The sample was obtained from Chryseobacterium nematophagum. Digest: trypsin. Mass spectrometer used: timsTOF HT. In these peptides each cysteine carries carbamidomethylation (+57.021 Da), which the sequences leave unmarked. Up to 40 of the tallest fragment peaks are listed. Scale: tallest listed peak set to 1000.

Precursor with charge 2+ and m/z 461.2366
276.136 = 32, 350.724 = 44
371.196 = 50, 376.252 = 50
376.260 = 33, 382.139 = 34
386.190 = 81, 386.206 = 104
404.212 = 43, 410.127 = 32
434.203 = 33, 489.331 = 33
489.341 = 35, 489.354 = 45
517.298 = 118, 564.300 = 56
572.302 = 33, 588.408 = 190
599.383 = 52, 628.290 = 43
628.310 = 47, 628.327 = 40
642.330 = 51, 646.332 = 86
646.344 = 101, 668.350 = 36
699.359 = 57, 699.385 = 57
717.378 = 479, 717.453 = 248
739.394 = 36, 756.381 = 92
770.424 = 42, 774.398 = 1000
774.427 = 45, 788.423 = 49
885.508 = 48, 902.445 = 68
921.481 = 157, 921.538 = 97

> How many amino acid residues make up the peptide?
Length: 8 residues.

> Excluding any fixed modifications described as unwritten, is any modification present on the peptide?
Nope.

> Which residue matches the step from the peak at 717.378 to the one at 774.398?
The gap amounts to 57.020; the matching residue is glycine (G) at residue mass 57.021.

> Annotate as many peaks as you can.
276.14,b(3)+
386.21,y(3)-H2O+
404.21,y(3)+
517.30,y(4)+
628.31,b(6)-H2O+
628.33,y(5)-H2O+
646.33,b(6)+
646.34,y(5)+
699.36,y(6)-H2O+
717.38,y(6)+
756.38,y(7)-H2O+
774.40,y(7)+

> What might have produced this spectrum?
FGAELQEK
How sure: 99%
Another precursor seems to contribute: GFEVITKK, 2+, precursor 461.27. Ions: y(3)+ 376.25, y(4)+ 489.34, y(5)+ 588.41, y(6)+ 717.45